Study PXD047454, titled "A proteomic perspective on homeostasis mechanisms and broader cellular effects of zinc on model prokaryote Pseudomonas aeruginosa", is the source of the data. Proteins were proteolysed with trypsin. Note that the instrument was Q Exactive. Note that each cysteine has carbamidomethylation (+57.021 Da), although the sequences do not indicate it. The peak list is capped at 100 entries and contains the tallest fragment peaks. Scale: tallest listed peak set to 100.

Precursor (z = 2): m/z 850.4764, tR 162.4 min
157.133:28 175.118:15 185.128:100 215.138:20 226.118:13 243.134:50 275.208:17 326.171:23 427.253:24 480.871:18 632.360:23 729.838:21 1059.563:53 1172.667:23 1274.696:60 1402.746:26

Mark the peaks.
275.208 is y2 +KK; 632.360 is y5 +ELD; 1059.563 is y9; 1172.667 is y10 +L; 1402.746 is y12 +ET; 185.128 is b2 +AL; 427.253 is b4 +LE; 157.133 is a2; 215.138 is int(TL); 243.134 is int(LE)

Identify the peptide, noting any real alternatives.
#1 ALLETLDQAIELDKK	99%

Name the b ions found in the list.
b2 and b4.

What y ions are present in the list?
y2, y5, y9, y10 and y12.